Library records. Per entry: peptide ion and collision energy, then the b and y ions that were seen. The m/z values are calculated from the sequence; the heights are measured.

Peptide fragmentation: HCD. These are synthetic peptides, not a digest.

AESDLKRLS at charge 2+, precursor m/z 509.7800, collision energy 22
Mz = 409.740, rel = 1.00, ion = y(7)(2+)
Mz = 818.473, rel = 0.42, ion = y(7)
Mz = 201.087, rel = 0.26, ion = b(2)
Mz = 457.259, rel = 0.20, ion = b(8)(2+)
Mz = 503.330, rel = 0.18, ion = y(4)
Mz = 616.414, rel = 0.16, ion = y(5)
Mz = 474.261, rel = 0.15, ion = y(8)(2+)
Mz = 375.235, rel = 0.14, ion = y(3)
Mz = 403.146, rel = 0.12, ion = b(4)
Mz = 731.441, rel = 0.10, ion = y(6)
Mz = 516.230, rel = 0.09, ion = b(5)
Mz = 106.050, rel = 0.05, ion = y(1)
Mz = 219.134, rel = 0.05, ion = y(2)
Mz = 288.119, rel = 0.04, ion = b(3)
Mz = 366.224, rel = 0.04, ion = y(6)(2+)
Mz = 400.717, rel = 0.04, ion = b(7)(2+)
Mz = 800.426, rel = 0.04, ion = b(7)
Mz = 308.711, rel = 0.03, ion = y(5)(2+)

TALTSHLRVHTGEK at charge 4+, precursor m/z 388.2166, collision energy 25
Mz = 632.841, rel = 1.00, ion = y(11)(2+)
Mz = 459.925, rel = 0.85, ion = y(12)(3+)
Mz = 582.318, rel = 0.54, ion = y(10)(2+)
Mz = 422.230, rel = 0.32, ion = y(11)(3+)
Mz = 483.604, rel = 0.26, ion = y(13)(3+)
Mz = 173.092, rel = 0.25, ion = b(2)
Mz = 538.802, rel = 0.14, ion = y(9)(2+)
Mz = 388.548, rel = 0.12, ion = y(10)(3+)
Mz = 470.272, rel = 0.11, ion = y(8)(2+)
Mz = 147.113, rel = 0.07, ion = y(1)
Mz = 359.537, rel = 0.06, ion = y(9)(3+)
Mz = 434.225, rel = 0.05, ion = y(4)
Mz = 689.383, rel = 0.05, ion = y(12)(2+)
Mz = 333.177, rel = 0.04, ion = y(3)
Mz = 286.176, rel = 0.02, ion = b(3)
Mz = 413.730, rel = 0.02, ion = y(7)(2+)
Mz = 571.283, rel = 0.01, ion = y(5)

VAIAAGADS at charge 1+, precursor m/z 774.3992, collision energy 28
Mz = 669.357, rel = 1.00, ion = b(8)
Mz = 554.330, rel = 0.65, ion = b(7)
Mz = 426.271, rel = 0.52, ion = b(5)
Mz = 491.210, rel = 0.47, ion = y(6)
Mz = 420.173, rel = 0.43, ion = y(5)
Mz = 483.293, rel = 0.39, ion = b(6)
Mz = 355.234, rel = 0.36, ion = b(4)
Mz = 604.294, rel = 0.20, ion = y(7)
Mz = 284.197, rel = 0.17, ion = b(3)
Mz = 349.135, rel = 0.08, ion = y(4)
Mz = 675.331, rel = 0.05, ion = y(8)
Mz = 171.113, rel = 0.03, ion = b(2)

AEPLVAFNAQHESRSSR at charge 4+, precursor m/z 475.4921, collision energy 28
Mz = 744.869, rel = 1.00, ion = y(13)(2+)
Mz = 695.335, rel = 0.91, ion = y(12)(2+)
Mz = 659.816, rel = 0.53, ion = y(11)(2+)
Mz = 566.961, rel = 0.46, ion = y(15)(3+)
Mz = 496.915, rel = 0.40, ion = y(13)(3+)
Mz = 201.087, rel = 0.33, ion = b(2)
Mz = 586.282, rel = 0.32, ion = y(10)(2+)
Mz = 801.411, rel = 0.22, ion = y(14)(2+)
Mz = 463.892, rel = 0.20, ion = y(12)(3+)
Mz = 429.712, rel = 0.19, ion = y(7)(2+)
Mz = 529.260, rel = 0.18, ion = y(9)(2+)
Mz = 440.213, rel = 0.14, ion = y(11)(3+)
Mz = 493.742, rel = 0.12, ion = y(8)(2+)
Mz = 534.610, rel = 0.12, ion = y(14)(3+)
Mz = 296.662, rel = 0.10, ion = y(5)(2+)
Mz = 175.119, rel = 0.04, ion = y(1)
Mz = 353.176, rel = 0.03, ion = y(9)(3+)
Mz = 361.183, rel = 0.03, ion = y(6)(2+)
Mz = 391.190, rel = 0.03, ion = y(10)(3+)
Mz = 286.811, rel = 0.02, ion = y(7)(3+)
Mz = 169.100, rel = 0.01, ion = y(4)(3+)
Mz = 510.292, rel = 0.01, ion = b(5)
Mz = 592.316, rel = 0.01, ion = y(5)

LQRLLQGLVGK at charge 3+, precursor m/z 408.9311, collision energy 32
Mz = 204.134, rel = 1.00, ion = y(2)
Mz = 303.203, rel = 0.52, ion = y(3)
Mz = 511.335, rel = 0.44, ion = b(4)
Mz = 473.308, rel = 0.41, ion = y(5)
Mz = 556.351, rel = 0.36, ion = y(10)(2+)
Mz = 398.251, rel = 0.34, ion = b(3)
Mz = 809.499, rel = 0.32, ion = b(7)
Mz = 624.419, rel = 0.31, ion = b(5)
Mz = 147.113, rel = 0.24, ion = y(1)
Mz = 492.322, rel = 0.17, ion = y(9)(2+)
Mz = 601.367, rel = 0.09, ion = y(6)
Mz = 199.629, rel = 0.08, ion = b(3)(2+)
Mz = 256.171, rel = 0.08, ion = b(4)(2+)
Mz = 416.287, rel = 0.08, ion = y(4)
Mz = 242.150, rel = 0.07, ion = b(2)
Mz = 922.583, rel = 0.04, ion = b(8)
Mz = 312.713, rel = 0.03, ion = b(5)(2+)
Mz = 405.253, rel = 0.03, ion = b(7)(2+)
Mz = 714.451, rel = 0.02, ion = y(7)
Mz = 827.535, rel = 0.02, ion = y(8)

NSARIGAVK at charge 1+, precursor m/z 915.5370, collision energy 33
Mz = 429.220, rel = 1.00, ion = b(4)
Mz = 769.432, rel = 0.76, ion = b(8)
Mz = 374.240, rel = 0.55, ion = y(4)
Mz = 487.324, rel = 0.53, ion = y(5)
Mz = 202.082, rel = 0.33, ion = b(2)
Mz = 670.363, rel = 0.29, ion = b(7)
Mz = 542.305, rel = 0.22, ion = b(5)
Mz = 643.425, rel = 0.20, ion = y(6)
Mz = 273.119, rel = 0.18, ion = b(3)
Mz = 147.113, rel = 0.16, ion = y(1)

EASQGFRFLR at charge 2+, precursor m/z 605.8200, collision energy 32
Mz = 541.299, rel = 1.00, ion = y(9)(2+)
Mz = 175.119, rel = 0.93, ion = y(1)
Mz = 1036.521, rel = 0.35, ion = b(9)
Mz = 435.271, rel = 0.24, ion = y(3)
Mz = 201.087, rel = 0.21, ion = b(2)
Mz = 505.780, rel = 0.20, ion = y(8)(2+)
Mz = 776.369, rel = 0.12, ion = b(7)
Mz = 288.203, rel = 0.10, ion = y(2)
Mz = 923.437, rel = 0.10, ion = b(8)
Mz = 462.264, rel = 0.09, ion = y(7)(2+)
Mz = 795.462, rel = 0.07, ion = y(6)
Mz = 398.235, rel = 0.06, ion = y(6)(2+)
Mz = 288.119, rel = 0.05, ion = b(3)
Mz = 1010.553, rel = 0.04, ion = y(8)
Mz = 416.178, rel = 0.02, ion = b(4)
Mz = 473.199, rel = 0.02, ion = b(5)
Mz = 738.441, rel = 0.02, ion = y(5)

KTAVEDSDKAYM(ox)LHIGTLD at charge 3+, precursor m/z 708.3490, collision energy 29
Mz = 247.129, rel = 1.00, ion = y(2)
Mz = 947.449, rel = 1.00, ion = y(17)(2+)
Mz = 997.972, rel = 0.93, ion = y(18)(2+)
Mz = 803.383, rel = 0.80, ion = b(14)(2+)
Mz = 846.384, rel = 0.73, ion = b(8)
Mz = 655.341, rel = 0.60, ion = y(6)
Mz = 915.460, rel = 0.60, ion = y(8)
Mz = 230.150, rel = 0.47, ion = b(2)
Mz = 518.282, rel = 0.47, ion = y(5)
Mz = 938.959, rel = 0.47, ion = b(17)(2+)
Mz = 644.325, rel = 0.40, ion = b(6)
Mz = 862.396, rel = 0.40, ion = y(15)(2+)
Mz = 1078.524, rel = 0.40, ion = y(9)
Mz = 134.045, rel = 0.33, ion = y(1)
Mz = 400.255, rel = 0.33, ion = b(4)
Mz = 523.262, rel = 0.33, ion = b(10)(2+)
Mz = 740.361, rel = 0.33, ion = y(13)(2+)
Mz = 859.925, rel = 0.33, ion = b(15)(2+)
Mz = 911.930, rel = 0.33, ion = y(16)(2+)
Mz = 1149.561, rel = 0.33, ion = y(10)
Mz = 639.332, rel = 0.27, ion = y(11)(2+)
Mz = 731.357, rel = 0.27, ion = b(7)
Mz = 768.425, rel = 0.27, ion = y(7)
Mz = 797.875, rel = 0.27, ion = y(14)(2+)
Mz = 405.198, rel = 0.20, ion = y(4)
Mz = 529.298, rel = 0.20, ion = b(5)
Mz = 888.435, rel = 0.20, ion = b(16)(2+)
Mz = 974.479, rel = 0.20, ion = b(9)
Mz = 301.187, rel = 0.13, ion = b(3)
Mz = 348.177, rel = 0.13, ion = y(3)
Mz = 604.793, rel = 0.13, ion = b(11)(2+)
Mz = 734.853, rel = 0.13, ion = b(13)(2+)
Mz = 1277.656, rel = 0.13, ion = y(11)
Mz = 995.501, rel = 0.07, ion = b(18)(2+)

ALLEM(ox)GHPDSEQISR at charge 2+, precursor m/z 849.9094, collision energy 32
Mz = 931.448, rel = 1.00, ion = y(8)
Mz = 1125.528, rel = 0.18, ion = y(10)
Mz = 719.368, rel = 0.16, ion = y(6)
Mz = 185.128, rel = 0.13, ion = b(2)
Mz = 636.786, rel = 0.12, ion = y(11)(2+)
Mz = 757.849, rel = 0.11, ion = y(13)(2+)
Mz = 1068.507, rel = 0.11, ion = y(9)
Mz = 768.371, rel = 0.10, ion = b(7)
Mz = 701.307, rel = 0.09, ion = y(12)(2+)
Mz = 503.294, rel = 0.08, ion = y(4)
Mz = 175.119, rel = 0.07, ion = y(1)
Mz = 262.151, rel = 0.07, ion = y(2)
Mz = 1272.564, rel = 0.07, ion = y(11)
Mz = 298.213, rel = 0.06, ion = b(3)
Mz = 534.757, rel = 0.06, ion = y(9)(2+)
Mz = 814.391, rel = 0.06, ion = y(14)(2+)
Mz = 427.255, rel = 0.05, ion = b(4)
Mz = 834.395, rel = 0.05, ion = y(7)
Mz = 563.268, rel = 0.04, ion = y(10)(2+)
Mz = 375.235, rel = 0.03, ion = y(3)
Mz = 574.291, rel = 0.03, ion = b(5)
Mz = 1401.606, rel = 0.02, ion = y(12)

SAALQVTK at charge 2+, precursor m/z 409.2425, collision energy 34
Mz = 159.076, rel = 1.00, ion = b(2)
Mz = 659.409, rel = 0.64, ion = y(6)
Mz = 147.113, rel = 0.47, ion = y(1)
Mz = 248.160, rel = 0.44, ion = y(2)
Mz = 347.229, rel = 0.38, ion = y(3)
Mz = 588.372, rel = 0.35, ion = y(5)
Mz = 475.287, rel = 0.25, ion = y(4)
Mz = 230.114, rel = 0.18, ion = b(3)
Mz = 730.446, rel = 0.09, ion = y(7)

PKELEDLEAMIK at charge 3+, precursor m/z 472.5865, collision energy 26
Mz = 591.317, rel = 1.00, ion = y(5)
Mz = 462.274, rel = 0.78, ion = y(4)
Mz = 712.351, rel = 0.43, ion = b(6)
Mz = 356.679, rel = 0.40, ion = b(6)(2+)
Mz = 704.401, rel = 0.24, ion = y(6)
Mz = 819.428, rel = 0.22, ion = y(7)
Mz = 260.197, rel = 0.21, ion = y(2)
Mz = 147.113, rel = 0.20, ion = y(1)
Mz = 391.237, rel = 0.15, ion = y(3)
Mz = 597.324, rel = 0.14, ion = b(5)
Mz = 825.435, rel = 0.13, ion = b(7)
Mz = 413.221, rel = 0.12, ion = b(7)(2+)
Mz = 352.704, rel = 0.10, ion = y(6)(2+)
Mz = 477.743, rel = 0.08, ion = b(8)(2+)
Mz = 659.850, rel = 0.08, ion = y(11)(2+)
Mz = 468.282, rel = 0.07, ion = b(4)
Mz = 226.155, rel = 0.06, ion = b(2)
Mz = 299.166, rel = 0.06, ion = b(5)(2+)
Mz = 355.198, rel = 0.06, ion = b(3)
Mz = 513.261, rel = 0.06, ion = b(9)(2+)
Mz = 1025.515, rel = 0.05, ion = b(9)
Mz = 954.478, rel = 0.03, ion = b(8)
Mz = 1156.555, rel = 0.03, ion = b(10)
Mz = 231.641, rel = 0.02, ion = y(4)(2+)
Mz = 410.218, rel = 0.02, ion = y(7)(2+)
Mz = 234.644, rel = 0.01, ion = b(4)(2+)
Mz = 296.162, rel = 0.01, ion = y(5)(2+)
Mz = 948.471, rel = 0.01, ion = y(8)